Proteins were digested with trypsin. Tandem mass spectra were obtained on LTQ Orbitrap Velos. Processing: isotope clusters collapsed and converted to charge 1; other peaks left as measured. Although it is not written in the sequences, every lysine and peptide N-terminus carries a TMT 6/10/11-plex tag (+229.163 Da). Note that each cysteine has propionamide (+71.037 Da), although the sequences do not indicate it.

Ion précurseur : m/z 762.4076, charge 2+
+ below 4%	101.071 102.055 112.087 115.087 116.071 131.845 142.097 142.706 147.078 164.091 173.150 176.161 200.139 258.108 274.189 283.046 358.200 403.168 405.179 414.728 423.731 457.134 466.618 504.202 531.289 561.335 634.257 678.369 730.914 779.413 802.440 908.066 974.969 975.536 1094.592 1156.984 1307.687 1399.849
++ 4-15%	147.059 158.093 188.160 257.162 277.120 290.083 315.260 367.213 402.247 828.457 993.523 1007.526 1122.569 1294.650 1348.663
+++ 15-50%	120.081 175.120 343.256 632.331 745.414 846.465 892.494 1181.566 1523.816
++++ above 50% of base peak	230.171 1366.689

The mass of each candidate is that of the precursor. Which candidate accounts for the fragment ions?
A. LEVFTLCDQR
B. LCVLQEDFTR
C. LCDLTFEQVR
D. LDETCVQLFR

(C)
Looking at matched b and y ions, we get 3 for A, 4 for B, 14 for C and 3 for D.

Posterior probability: 0.99
Annotation: 101.071 imm(Q), 102.055 imm(E), 112.087 imm(R-NH3), 120.081 imm(F), 158.093 y1-NH3, 175.120 y1, 230.171 tag ion, 257.162 y2-NH3, 258.108 int EQ, 274.189 y2, 277.120 int FE, 290.083 int CD, 315.260 a1, 343.256 b1, 402.247 y3, 403.168 int CDL, 405.179 int FEQ, 531.289 y4, 632.331 b3, 745.414 b4, 779.413 y6, 828.457 b5-H2O, 846.465 b5, 892.494 y7, 993.523 b6, 1007.526 y8, 1122.569 b7, 1181.566 y9, 1523.816 parent